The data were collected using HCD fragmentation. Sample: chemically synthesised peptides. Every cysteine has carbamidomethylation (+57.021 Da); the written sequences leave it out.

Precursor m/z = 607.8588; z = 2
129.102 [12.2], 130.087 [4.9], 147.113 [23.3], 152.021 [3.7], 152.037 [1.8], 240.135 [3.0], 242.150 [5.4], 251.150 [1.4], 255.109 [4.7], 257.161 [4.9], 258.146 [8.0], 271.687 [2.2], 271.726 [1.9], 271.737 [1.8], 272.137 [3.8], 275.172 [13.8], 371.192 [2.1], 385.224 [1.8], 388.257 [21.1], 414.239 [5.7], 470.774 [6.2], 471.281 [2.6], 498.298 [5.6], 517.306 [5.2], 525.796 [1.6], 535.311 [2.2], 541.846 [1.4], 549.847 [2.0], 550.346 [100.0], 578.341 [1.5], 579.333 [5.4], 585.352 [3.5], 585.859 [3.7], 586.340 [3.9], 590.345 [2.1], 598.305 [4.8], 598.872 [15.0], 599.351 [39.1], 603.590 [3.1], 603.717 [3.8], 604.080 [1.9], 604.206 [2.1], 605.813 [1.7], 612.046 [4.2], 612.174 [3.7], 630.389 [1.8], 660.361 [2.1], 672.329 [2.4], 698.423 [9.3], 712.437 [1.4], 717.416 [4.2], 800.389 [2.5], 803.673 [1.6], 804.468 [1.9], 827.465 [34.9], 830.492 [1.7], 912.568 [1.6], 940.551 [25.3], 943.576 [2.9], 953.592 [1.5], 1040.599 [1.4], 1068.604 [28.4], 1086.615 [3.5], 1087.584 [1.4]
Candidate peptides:
#1 DRLLSIELQK, 0.99
PTMs: none
Elemental formula: C53H95N15O17
Calculated monoisotopic mass: 1213.7030 Da
Explained intensity: 78%
Bonds covered: 9 of 9
Residues the ladder does not order: none
Peak labels: 129.102 y1-H2O | 130.087 y1-NH3 | 147.113 y1 | 242.150 LQ internal | 255.109 b2-NH3 | 257.161 y2-H2O | 258.146 y2-NH3 | 272.137 b2 | 275.172 y2 | 371.192 ELQ internal | 385.224 b3 | 388.257 y3 | 414.239 b7 2+ | 470.774 b8 2+ | 498.298 b4 | 517.306 y4 | 525.796 b9-H2O 2+ | 550.346 y9 2+ | 599.351 precursor-NH3 2+ | 630.389 y5 | 698.423 b6 | 717.416 y6 | 827.465 b7 | 830.492 y7 | 940.551 b8 | 943.576 y8 | 1068.604 b9